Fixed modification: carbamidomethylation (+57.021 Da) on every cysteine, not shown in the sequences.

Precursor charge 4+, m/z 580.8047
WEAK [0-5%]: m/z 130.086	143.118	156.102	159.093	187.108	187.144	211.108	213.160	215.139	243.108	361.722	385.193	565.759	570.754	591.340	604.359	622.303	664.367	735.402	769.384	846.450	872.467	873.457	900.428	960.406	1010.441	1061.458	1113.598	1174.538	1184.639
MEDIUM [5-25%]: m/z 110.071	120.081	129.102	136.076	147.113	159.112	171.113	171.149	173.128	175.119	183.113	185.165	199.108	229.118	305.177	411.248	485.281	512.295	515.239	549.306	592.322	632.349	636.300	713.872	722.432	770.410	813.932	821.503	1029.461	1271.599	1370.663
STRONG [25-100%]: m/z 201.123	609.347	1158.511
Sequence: EVPTLDRADMEELVIPTHVR
How sure: fairly high
Other candidates: none
Formula: C100H166N28O33S | Error: +0.2 ppm | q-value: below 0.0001 | Protein's organism: Homo sapiens
Explained peaks:
* 110.07 = imm(H)
* 171.11 = internal PT-CO
* 175.12 = y1
* 185.17 = internal LV-CO
* 187.14 = internal TL-CO
* 199.11 = internal PT
* 201.12 = a2
* 211.11 = b2-H2O
* 213.16 = internal LV
* 215.14 = internal TL
* 229.12 = b2
* 305.18 = y5++
* 361.72 = y6++
* 411.25 = y3
* 512.30 = y4
* 591.34 = y5-H2O
* 592.32 = y5-NH3
* 609.35 = y5
* 722.43 = y6
* 821.50 = y7

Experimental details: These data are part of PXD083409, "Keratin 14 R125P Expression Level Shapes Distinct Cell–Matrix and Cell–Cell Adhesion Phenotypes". The analysed material came from Homo sapiens. The study asks how the expression level of the dominant keratin 14 R125P mutation, which causes epidermolysis bullosa simplex, reshapes the adhesome and matrisome. Integrin adhesion complexes were isolated from isogenic human keratinocyte lines expressing defined ratios of wild-type and mutant K14 and quantified by label-free spectral-count proteomics. Sample details: material: integrin adhesion complexes from keratinocytes; time: 72 h culture; extract: DTBP-crosslinked integrin adhesion complex isolation, in-gel trypsin digestion. The enzyme used for digestion was trypsin. Instrument = Q Exactive HF.